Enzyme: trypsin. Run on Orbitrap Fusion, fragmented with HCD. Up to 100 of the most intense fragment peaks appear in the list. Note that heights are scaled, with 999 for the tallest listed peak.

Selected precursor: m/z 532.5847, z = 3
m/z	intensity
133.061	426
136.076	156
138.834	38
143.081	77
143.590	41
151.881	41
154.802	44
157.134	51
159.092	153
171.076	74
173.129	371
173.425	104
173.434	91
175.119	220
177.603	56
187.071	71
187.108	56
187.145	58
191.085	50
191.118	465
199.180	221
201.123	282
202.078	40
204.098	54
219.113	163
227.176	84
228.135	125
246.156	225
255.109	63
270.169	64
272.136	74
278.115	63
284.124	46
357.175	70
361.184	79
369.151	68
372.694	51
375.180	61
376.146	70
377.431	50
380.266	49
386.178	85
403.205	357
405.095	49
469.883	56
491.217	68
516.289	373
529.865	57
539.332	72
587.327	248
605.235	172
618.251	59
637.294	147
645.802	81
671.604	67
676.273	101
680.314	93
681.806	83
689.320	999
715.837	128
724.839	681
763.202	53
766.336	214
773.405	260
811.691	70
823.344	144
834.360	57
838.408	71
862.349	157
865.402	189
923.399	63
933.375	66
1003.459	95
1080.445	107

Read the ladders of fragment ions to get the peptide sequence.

The precursor's neutral mass is 1594.732 Da, given m/z 532.5847 and charge 3+.

y series, C-terminal end first, starting from the mass of water plus a proton (19.018):
y1 175.119: +156.101 = R
y3 403.205: +228.086 = a gap, perhaps M + P, or N + N
y4 516.289: +113.084 = L/I
y5 587.327: +71.038 = A
y6 773.405: +186.078 = W
y8 1003.459: +230.054 = perhaps D + D
Gap between the last y ion and the whole peptide (MH+): 592.28 = a gap of unknown composition

b series, read from the N-terminus, starting from a proton (1.007):
b2 219.113: +218.106 = a gap, perhaps A + F
b 823.344: +604.231 = a gap of unknown composition

Joining the ladders at b 219.113 and y 1003.459: 374.17 = a gap of unknown composition

Combined: (218.106 Da)(374.17 Da)(230.054 Da)WAL(228.086 Da)R. These steps give only the mass of each gap. Each L may be isoleucine.

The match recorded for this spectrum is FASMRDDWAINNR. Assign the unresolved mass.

218.106: FA, 218.106 by calculation
374.17: SMR, 374.174 by calculation
230.054: DD, 230.054 by calculation
228.086: NN, 228.086 by calculation
Peptide mass: 1594.731 Da (calculated).

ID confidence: confident
Labelled peaks:
y1: 175.119
y3: 403.205
y4: 516.289
y5: 587.327
y6: 773.405
y8: 1003.459
y10++: 645.802
y11++: 689.320
y12++: 724.839
b2: 219.113
b7: 823.344
y2-NH3: 272.136
y3-NH3: 386.178
y10-NH3++: 637.294
y11-H2O++: 680.314
y12-H2O++: 715.837
a2: 191.118
IN internal: 228.135
SMR internal: 375.180
W immonium: 159.092